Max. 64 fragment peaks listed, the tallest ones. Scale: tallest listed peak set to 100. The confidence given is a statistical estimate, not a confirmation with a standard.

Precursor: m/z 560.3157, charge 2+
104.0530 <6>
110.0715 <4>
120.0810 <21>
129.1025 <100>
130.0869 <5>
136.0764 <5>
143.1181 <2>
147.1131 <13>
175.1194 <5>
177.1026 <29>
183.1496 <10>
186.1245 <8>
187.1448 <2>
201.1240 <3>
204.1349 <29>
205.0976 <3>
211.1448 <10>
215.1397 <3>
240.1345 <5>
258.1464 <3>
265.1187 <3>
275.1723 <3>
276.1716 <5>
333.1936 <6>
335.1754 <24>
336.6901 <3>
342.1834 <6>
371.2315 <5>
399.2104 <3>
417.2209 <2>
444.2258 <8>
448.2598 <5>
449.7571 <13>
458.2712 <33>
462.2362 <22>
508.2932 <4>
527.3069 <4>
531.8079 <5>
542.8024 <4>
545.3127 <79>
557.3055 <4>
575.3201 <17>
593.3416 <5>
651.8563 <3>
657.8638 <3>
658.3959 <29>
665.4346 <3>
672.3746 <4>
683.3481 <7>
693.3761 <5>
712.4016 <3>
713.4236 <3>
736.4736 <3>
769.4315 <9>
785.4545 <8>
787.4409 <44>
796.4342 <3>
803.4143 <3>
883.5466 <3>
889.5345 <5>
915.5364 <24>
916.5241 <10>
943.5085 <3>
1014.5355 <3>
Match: GFKEIPLMGK
Match confidence: secure, 99%
Monoisotopic mass: 1118.6158 Da | Precursor error: +0.9 ppm | Share of listed intensity explained: 84% | Source protein: Transcription termination factor FttA (fttA, Q6LZD5) | Species: Methanococcus maripaludis | Neutral mass: 1118.617 Da | Residues the ladder does not order: none
Fragment annotation: M immonium at 104.0530 | F immonium at 120.0810 | y1-H2O at 129.1025 | y1-NH3 at 130.0869 | y1 at 147.1131 | a2 at 177.1026 | int(IP-CO) at 183.1496 | y2-H2O at 186.1245 | y2 at 204.1349 | b2 at 205.0976 | int(IP) at 211.1448 | int(KE-H2O) at 240.1345 | int(KE) at 258.1464 | int(FK) at 276.1716 | b3 at 333.1936 | y3 at 335.1754 | b6^2+ at 336.6901 | int(PLM) at 342.1834 | int(KEI) at 371.2315 | b4-H2O at 444.2258 | y4 at 448.2598 | y8-NH3^2+ at 449.7571 | y8^2+ at 458.2712 | b4 at 462.2362 | y9^2+ at 531.8079 | y5 at 545.3127 | b5-H2O at 557.3055 | b5 at 575.3201 | y6 at 658.3959 | b6 at 672.3746 | y7-H2O at 769.4315 | b7 at 785.4545 | y7 at 787.4409 | y8 at 915.5364

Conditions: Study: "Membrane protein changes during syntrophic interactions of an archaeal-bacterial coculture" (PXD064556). The study's record names Nitratidesulfovibrio vulgaris str. Hildenborough and Methanococcus maripaludis S2. Conditions of this sample: treatment: monoculture; material: whole cells; medium: CCMA medium, anaerobic, 37 °C; time: stationary phase. The digestion used trypsin. Mass spectrometer: Orbitrap Exploris 480. Fragmentation method: HCD.